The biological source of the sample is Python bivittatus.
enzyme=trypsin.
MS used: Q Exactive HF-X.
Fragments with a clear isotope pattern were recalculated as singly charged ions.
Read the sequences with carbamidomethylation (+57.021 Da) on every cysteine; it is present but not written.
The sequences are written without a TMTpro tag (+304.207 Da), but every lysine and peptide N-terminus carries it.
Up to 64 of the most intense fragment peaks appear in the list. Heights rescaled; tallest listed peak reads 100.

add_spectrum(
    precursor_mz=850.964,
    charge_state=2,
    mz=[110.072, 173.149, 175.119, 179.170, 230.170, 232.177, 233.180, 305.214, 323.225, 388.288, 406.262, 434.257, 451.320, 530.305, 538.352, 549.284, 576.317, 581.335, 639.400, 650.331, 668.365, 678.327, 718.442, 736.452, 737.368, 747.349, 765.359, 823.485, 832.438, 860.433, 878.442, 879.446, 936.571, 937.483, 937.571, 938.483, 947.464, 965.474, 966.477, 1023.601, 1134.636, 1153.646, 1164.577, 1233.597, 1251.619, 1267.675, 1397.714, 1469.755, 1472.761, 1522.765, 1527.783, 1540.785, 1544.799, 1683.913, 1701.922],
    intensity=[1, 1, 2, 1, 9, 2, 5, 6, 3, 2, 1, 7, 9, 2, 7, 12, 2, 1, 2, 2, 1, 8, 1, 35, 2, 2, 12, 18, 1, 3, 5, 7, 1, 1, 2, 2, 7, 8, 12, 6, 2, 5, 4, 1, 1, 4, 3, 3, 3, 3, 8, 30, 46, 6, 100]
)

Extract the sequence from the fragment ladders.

The precursor sits at m/z 850.964 with charge 2+, so the neutral mass is 1699.913 Da.

Start at 19.018 (water plus a proton) and follow the y series from the C-terminus:
y1 451.320: +432.302 = K(+304.21)
y2 538.352: +87.032 = S
y3 639.400: +101.048 = T
y4 736.452: +97.052 = P
y5 823.485: +87.033 = S
y6 936.571: +113.086 = L/I
y7 1023.601: +87.030 = S
y9 1267.675: +244.074 = possibly D + E, or M(+15.99) + P (order not shown)
Gap between the last y ion and the whole peptide (MH+): 433.25 = E with the terminal +304.21

Start at 1.007 (a proton) and follow the b series from the N-terminus:
b1 434.257: +433.250 = E with the terminal +304.21
b2 549.284: +115.027 = D
b3 678.327: +129.043 = E
b4 765.359: +87.032 = S
b5 878.442: +113.083 = L/I
b6 965.474: +87.032 = S

The peptide assignment is EDESLSPTSK, for which the calculated mass is 1699.913 Da. Caveat: nothing in these steps tells L from I.

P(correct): 99%
Annotation: [(305.214, "cleaved tag"), (406.262, "a1"), (434.257, "b1"), (451.320, "y1"), (538.352, "y2"), (549.284, "b2"), (639.400, "y3"), (650.331, "a3"), (678.327, "b3"), (718.442, "y4-H2O"), (736.452, "y4"), (737.368, "a4"), (747.349, "b4-H2O"), (765.359, "b4"), (823.485, "y5"), (860.433, "b5-H2O"), (878.442, "b5"), (936.571, "y6"), (937.483, "a6"), (947.464, "b6-H2O"), (965.474, "b6"), (1023.601, "y7"), (1134.636, "y8-H2O"), (1267.675, "y9")]